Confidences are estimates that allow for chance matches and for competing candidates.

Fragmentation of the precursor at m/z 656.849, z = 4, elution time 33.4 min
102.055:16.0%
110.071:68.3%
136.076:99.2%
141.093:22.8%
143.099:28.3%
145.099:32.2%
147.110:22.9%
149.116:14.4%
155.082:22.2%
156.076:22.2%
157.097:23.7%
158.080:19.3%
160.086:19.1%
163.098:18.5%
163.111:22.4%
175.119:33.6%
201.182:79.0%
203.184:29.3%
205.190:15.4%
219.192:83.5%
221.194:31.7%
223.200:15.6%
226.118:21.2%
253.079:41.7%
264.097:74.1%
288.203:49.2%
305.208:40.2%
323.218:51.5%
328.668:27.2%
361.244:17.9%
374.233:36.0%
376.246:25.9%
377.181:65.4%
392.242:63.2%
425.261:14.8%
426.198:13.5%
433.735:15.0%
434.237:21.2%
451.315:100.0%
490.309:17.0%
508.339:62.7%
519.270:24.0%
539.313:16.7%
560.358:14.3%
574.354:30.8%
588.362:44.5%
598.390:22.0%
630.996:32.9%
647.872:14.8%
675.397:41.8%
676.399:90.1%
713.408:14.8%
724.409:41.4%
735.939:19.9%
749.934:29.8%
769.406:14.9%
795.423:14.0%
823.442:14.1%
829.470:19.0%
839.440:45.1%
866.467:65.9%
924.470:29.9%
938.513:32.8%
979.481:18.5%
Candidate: [+304.2054]-K[+304.2054]NAGPAFGFM[+15.9949]PDDGSGK[+304.2054]
P(correct): 0.90
Runners-up: none close
Intensity explained: 17%
Bonds covered: 7 of 16
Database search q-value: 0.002
Labelled peaks: 451.315 y(1)+, 676.399 b(8)++, 508.339 y(2)+, 574.354 b(6)++, 749.934 b(9)++, 979.481 y(7)+, 490.309 b(4)++, 823.442 b(10)++

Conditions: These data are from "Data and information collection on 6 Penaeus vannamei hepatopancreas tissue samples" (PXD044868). Source species: Penaeus vannamei. The sample: material: hepatopancreas; treatment: white spot syndrome virus infection; time: 12 h post infection. The sample was digested using trypsin. Analysis was carried out on Q Exactive HF.